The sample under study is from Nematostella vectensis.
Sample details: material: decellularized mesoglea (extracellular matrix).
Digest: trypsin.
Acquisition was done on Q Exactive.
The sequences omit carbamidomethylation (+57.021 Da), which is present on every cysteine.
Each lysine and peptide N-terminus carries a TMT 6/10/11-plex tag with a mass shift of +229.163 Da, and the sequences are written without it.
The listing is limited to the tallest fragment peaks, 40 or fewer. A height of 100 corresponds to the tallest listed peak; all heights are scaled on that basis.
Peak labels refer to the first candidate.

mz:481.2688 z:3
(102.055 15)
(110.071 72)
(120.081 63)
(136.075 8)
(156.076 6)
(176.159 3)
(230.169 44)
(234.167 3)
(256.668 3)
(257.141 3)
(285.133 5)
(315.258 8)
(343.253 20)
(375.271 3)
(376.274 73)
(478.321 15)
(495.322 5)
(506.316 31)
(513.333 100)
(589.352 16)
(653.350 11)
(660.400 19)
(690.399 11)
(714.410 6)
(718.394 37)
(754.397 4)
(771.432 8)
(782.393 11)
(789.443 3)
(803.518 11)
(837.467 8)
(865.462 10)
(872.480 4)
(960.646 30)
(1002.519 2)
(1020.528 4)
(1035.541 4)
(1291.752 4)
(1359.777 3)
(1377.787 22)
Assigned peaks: y1 +K (376.274) | y2 +H (513.333) | y3 +F (660.400) | y4 +E (789.443) | b1 +L (343.253) | b2 +Y (506.316) | b3 +M(+15.99) (653.350) | b4 +E (782.393) | y2-H2O (495.322) | y4-H2O (771.432) | y5-CH4SO (872.480) | y6-CH4SO (1035.541) | b3-CH4SO (589.352) | b4-CH4SO (718.394) | b5-CH4SO (865.462) | b6-CH4SO (1002.519) | a1 (315.258) | a2 (478.321) | a4 (754.397) | internal FH-CO (257.141) | internal FH (285.133) | imm(E) (102.055) | imm(H) (110.071) | imm(F) (120.081) | imm(Y) (136.075) | whole tag (230.169)
Peptide: LYM(+15.99)EFHK (prob. 99%)
Formula: C62[13C]8H106N12[15N]2O16S
Error: +0.3 ppm
Intensity explained: 84%
Cleavages seen: 6 of 6
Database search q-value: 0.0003
Source protein: Uncharacterized protein (NEMVEDRAFT_v1g245153, A7SGM0)
Protein positions: 223-229
Neutral mass: 1440.785 Da
Residues whose order the peaks leave open: none